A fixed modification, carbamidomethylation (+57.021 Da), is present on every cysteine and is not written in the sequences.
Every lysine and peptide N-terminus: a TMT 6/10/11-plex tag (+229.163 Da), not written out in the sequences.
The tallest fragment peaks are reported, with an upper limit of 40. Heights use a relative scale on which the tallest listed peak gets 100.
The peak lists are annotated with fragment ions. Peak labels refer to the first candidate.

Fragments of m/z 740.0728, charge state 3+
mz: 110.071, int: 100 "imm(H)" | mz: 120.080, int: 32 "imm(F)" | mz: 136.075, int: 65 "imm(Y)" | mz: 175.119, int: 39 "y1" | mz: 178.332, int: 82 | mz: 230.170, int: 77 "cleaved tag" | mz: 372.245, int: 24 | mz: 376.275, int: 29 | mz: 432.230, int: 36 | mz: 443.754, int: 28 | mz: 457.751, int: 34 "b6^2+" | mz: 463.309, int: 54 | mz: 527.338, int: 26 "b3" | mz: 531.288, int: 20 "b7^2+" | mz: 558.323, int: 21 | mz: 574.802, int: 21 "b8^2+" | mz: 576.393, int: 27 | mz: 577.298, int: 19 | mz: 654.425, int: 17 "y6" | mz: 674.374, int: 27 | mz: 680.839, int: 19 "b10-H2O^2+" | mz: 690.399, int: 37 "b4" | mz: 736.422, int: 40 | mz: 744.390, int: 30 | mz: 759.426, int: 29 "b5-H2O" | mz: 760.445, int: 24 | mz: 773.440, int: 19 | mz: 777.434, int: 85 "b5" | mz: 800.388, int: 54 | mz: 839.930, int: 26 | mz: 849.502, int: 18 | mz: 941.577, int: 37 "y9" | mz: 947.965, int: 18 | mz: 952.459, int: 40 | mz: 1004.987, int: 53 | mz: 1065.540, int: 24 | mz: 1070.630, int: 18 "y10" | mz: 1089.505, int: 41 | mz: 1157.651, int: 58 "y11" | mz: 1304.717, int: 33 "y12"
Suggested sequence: SPIYSHFSETVSGLPVIR
Confidence: 99%
Elemental formula: C99[13C]4H161N24[15N]O29
Error: -1.4 ppm
Share of listed intensity explained: 50%
Bond coverage: 9 of 17
Protein match: ATP-binding cassette sub-family C member 2 (ABCC2, Q92887)
Position in protein: 1157-1174
Taxon: Homo sapiens
Order not shown by the fragments: S1-I3, T10-S12, G13-I17

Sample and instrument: The sample derives from Homo sapiens. Conditions of this sample: material: cultured cells. Proteolysis: trypsin. The fragmentation method was HCD, and the measurements were made on Orbitrap Fusion Lumos.